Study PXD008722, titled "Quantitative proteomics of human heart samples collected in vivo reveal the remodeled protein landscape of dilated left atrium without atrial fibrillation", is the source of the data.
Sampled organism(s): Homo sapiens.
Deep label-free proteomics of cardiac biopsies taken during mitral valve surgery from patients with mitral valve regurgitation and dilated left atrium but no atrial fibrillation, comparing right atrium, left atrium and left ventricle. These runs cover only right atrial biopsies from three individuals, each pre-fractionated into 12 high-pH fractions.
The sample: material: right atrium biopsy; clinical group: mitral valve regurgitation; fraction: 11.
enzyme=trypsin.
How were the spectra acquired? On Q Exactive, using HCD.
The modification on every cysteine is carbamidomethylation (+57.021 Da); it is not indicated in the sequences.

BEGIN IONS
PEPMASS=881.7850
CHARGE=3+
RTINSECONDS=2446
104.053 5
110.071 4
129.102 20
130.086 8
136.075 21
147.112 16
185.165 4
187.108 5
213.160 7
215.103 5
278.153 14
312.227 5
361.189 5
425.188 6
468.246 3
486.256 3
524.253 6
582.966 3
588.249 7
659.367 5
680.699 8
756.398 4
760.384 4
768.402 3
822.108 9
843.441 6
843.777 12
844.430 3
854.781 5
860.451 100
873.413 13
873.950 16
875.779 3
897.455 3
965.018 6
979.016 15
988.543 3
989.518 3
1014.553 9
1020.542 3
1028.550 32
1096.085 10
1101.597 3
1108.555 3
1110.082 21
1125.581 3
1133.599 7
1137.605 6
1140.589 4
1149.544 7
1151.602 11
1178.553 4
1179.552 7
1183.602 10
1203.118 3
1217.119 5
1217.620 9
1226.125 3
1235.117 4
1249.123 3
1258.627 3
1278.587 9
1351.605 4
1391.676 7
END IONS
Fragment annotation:
860.451,p-CH4SO^3+
1028.550,b18^2+
136.075,immonium Y
1110.082,b19^2+
129.102,y1-H2O
873.950,b15^2+
147.112,y1
979.016,b17^2+
278.153,y2
843.777,y21^3+ iso1
1183.602,b20^2+
130.086,y1-NH3
588.249,y4
1133.599,y19^2+
843.441,y21^3+
524.253,y4-CH4SO
425.188,y3
361.189,y3-CH4SO
215.103,b2
104.053,immonium M
187.108,a2
1020.542,y17^2+
875.779,p-H2O^3+
1101.597,y19-CH4SO^2+
1249.123,b21^2+
1108.555,y9
897.455,y7
768.402,b13^2+
988.543,y17-CH4SO^2+
Candidates:
1. DVYPEPPRRTPVQPNPIVYM(ox)MK - probable
PTMs: oxidation on M20
Calculated mass: 2642.3349 Da
Precursor error: -0.7 ppm
Matched intensity: 65%
Cleavages seen: 11 of 21
Protein's organism: Homo sapiens
Measured neutral mass: 2642.333 Da